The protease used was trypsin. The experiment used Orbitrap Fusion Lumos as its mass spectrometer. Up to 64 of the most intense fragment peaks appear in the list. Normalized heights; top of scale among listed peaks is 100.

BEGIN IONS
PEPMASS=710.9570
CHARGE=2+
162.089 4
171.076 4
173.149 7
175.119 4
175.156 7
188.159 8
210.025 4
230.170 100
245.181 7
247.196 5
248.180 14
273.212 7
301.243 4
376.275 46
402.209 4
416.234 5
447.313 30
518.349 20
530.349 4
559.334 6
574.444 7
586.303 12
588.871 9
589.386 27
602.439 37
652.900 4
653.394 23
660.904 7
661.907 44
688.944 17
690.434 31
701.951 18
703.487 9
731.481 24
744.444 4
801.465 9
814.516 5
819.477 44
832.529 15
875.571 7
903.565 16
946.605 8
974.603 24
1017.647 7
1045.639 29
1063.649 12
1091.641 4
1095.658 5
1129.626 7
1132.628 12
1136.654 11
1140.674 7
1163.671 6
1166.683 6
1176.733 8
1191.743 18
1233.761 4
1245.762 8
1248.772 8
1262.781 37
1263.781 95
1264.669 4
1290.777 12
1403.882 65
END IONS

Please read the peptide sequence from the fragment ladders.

Neutral mass 1419.899 Da (precursor m/z 710.9570, 2+).

The y ions, taken from the C-terminus, build up from water plus a proton (19.018):
y1 376.275: +357.257 = K(+229.16)
y2 447.313: +71.038 = A
y3 518.349: +71.036 = A
y4 589.386: +71.037 = A
y5 690.434: +101.048 = T
Difference between MH+ and the last y ion: 730.47 = an unresolved gap

b ions: N-terminus first, starting mass one proton (1.007):
b? 731.481: +730.474 = an unresolved gap
b? 832.529: +101.048 = T
b? 903.565: +71.036 = A
b? 974.603: +71.038 = A
b? 1045.639: +71.036 = A
Final b -> MH+ less water: 357.26 = K(+229.16)

Putting the steps together: [730.474 Da]TAAAK[TMT6plex]. This is not a full sequence.

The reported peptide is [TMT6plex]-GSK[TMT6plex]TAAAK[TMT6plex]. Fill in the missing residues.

730.474 = [TMT6plex]-GSK[TMT6plex] (calculated 730.474)
Total: 1419.902 Da calculated, 1419.899 Da from the precursor.

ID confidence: very strong, 99%
Fragment ions:
230.170: tag ion
376.275: y1
447.313: y2
518.349: y3
530.349: int K[TMT6plex]TA
589.386: y4
690.434: y5
701.951: parent-H2O^2
703.487: a3
731.481: b3
814.516: b4-H2O
832.529: b4
875.571: a5
903.565: b5
946.605: a6
974.603: b6
1017.647: a7
1045.639: b7